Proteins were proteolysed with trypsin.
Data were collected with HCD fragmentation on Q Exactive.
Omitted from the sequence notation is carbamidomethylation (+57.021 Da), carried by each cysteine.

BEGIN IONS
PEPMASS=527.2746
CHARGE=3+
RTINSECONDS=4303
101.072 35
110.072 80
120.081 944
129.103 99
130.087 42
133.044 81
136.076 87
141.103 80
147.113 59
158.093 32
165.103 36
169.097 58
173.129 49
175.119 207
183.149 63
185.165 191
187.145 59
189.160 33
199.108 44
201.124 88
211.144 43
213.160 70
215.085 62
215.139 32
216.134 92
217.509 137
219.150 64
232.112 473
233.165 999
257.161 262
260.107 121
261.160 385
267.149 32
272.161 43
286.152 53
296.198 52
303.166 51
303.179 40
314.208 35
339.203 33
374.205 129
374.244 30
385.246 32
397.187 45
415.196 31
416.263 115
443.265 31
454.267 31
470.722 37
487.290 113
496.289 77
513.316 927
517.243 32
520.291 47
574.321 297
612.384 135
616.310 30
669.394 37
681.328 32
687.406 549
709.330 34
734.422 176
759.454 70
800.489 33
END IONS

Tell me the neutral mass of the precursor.
1578.802 Da, calculated as (m/z − 1.00728) × 3.

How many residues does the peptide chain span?
12 residues.

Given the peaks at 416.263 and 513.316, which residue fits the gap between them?
A difference of 97.053 is observed; it matches proline (P), residue mass 97.053.

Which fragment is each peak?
{"y1": 175.119, "y2": 303.179, "y3": 416.263, "y4": 513.316, "y4++": 257.161, "y5": 612.384, "y6": 759.454, "b2": 260.107, "y1-NH3": 158.093, "y2-NH3": 286.152, "y4-NH3": 496.289, "a1": 133.044, "a2": 232.112, "int. PL-CO": 183.149, "int. PL": 211.144, "int. PLQ": 339.203, "int. GDK[+114.0429]": 415.196, "imm. Q": 101.072, "imm. F": 120.081}

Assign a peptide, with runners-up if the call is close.
CVGDK[+114.0429]FFVPLQR
Chance of being right: 99%